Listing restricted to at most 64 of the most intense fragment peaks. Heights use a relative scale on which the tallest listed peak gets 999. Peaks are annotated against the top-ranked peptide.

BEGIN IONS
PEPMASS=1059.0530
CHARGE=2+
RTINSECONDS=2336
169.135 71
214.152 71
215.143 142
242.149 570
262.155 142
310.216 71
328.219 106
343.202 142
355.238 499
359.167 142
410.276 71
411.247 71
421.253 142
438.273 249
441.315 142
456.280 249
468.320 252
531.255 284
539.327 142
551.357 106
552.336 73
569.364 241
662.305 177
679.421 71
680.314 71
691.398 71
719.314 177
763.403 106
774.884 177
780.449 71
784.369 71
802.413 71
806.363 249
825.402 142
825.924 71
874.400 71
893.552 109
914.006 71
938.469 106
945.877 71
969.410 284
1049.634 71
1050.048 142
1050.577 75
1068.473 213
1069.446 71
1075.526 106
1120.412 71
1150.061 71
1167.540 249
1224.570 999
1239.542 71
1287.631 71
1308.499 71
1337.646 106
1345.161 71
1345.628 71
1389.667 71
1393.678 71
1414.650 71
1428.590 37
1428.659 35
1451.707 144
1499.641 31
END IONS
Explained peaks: {"262.16": "y2 +SR", "531.26": "y5 +GPD", "662.31": "y6 +M", "719.31": "y7 +G", "969.41": "y9 +YS", "1068.47": "y10 +V", "1167.54": "y11 +V", "1224.57": "y12 +G", "1337.65": "y13 +I", "1451.71": "y14 +N", "774.88": "y15++ +P", "825.40": "y16++ +T", "938.47": "y18++ +IL", "242.15": "b2 +IQ", "355.24": "b3 +I", "468.32": "b4 +L", "569.36": "b5 +T", "780.45": "b7 +PN", "893.55": "b8 +I", "1049.63": "b10 +GV", "359.17": "y3-H2O", "551.36": "b5-H2O", "552.34": "b5-NH3", "214.15": "a2", "1050.05": "prec-H2O++", "456.28": "QILT internal"}
Top hit: IQILTPNIGVVYSGMGPDSR
ID confidence: almost certain, 99%
Share of listed intensity explained: 63%
Organism: Actinidia chinensis
Residues the ladder does not order: I1-Q2, Y12-S13, G16-D18, S19-R20

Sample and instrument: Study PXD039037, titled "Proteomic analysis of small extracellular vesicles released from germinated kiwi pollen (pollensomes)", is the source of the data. The biological source of the sample is Actinidia chinensis. Sample conditions: material: extracellular vesicles from pollen; treatment: germinated pollen; medium: germination medium (10% sucrose, boric acid, calcium nitrate). Digestion was done with trypsin. Spectrometer: TripleTOF 6600.